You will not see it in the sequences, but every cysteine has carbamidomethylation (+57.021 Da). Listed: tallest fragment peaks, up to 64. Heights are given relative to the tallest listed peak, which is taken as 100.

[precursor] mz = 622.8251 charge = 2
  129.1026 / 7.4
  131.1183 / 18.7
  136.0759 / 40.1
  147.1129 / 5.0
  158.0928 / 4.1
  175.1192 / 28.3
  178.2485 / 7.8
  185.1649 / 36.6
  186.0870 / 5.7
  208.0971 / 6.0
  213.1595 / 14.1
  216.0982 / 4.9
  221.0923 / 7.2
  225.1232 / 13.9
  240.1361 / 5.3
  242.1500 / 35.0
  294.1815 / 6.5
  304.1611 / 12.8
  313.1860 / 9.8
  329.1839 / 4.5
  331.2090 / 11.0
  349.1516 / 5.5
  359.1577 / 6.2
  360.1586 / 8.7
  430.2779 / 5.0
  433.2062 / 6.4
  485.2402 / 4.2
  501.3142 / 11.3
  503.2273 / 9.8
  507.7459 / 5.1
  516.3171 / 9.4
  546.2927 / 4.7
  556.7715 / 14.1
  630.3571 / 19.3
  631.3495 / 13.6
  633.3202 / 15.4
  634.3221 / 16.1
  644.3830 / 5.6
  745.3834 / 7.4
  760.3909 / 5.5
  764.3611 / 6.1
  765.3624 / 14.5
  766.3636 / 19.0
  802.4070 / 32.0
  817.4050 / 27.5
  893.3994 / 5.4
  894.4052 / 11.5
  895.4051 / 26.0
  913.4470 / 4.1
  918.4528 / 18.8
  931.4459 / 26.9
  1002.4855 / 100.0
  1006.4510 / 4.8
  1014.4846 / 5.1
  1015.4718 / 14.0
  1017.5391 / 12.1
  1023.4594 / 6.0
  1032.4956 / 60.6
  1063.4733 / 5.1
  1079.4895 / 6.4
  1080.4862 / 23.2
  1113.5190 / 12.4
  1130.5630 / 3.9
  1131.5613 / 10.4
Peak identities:
  158.0928 y(1)-NH3
  175.1192 y(1)
  185.1649 a(2)
  213.1595 b(2)
  507.7459 y(9)-H2O++
  516.3171 y(4)
  760.3909 y(6)
  817.4050 y(7)
  918.4528 y(8)
  1014.4846 y(9)-H2O
  1015.4718 y(9)-NH3
  1032.4956 y(9)
  1131.5613 y(10)
Peptide call: IVNTGEDELVR
ID confidence: 90%
Modified residues: none | Error: -4.2 ppm | Explained intensity: 26% | Measured neutral mass: 1243.636 Da | Order not shown by the fragments: E6-D7, E8-V10
Likely interfering peptide: IQAEGDEAVGVR [z=2] - b(2) 242.1500, b(3) 313.1860, y(3) 331.2090, y(4) 430.2779, y(5) 501.3142, y(6) 630.3571, y(7) 745.3834, y(8) 802.4070, y(9) 931.4459, y(10) 1002.4855

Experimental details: The specimen is from Moorella thermoacetica ATCC 39073. Proteomics of the Moorella thermoacetica-CdS photosynthetic biohybrid system, aiming to clarify electron transport, CO2 fixation and energy production. Recorded for this sample: strain: ATCC 39073. The protease here was trypsin. Note that the data were acquired on Orbitrap Fusion Lumos with HCD fragmentation.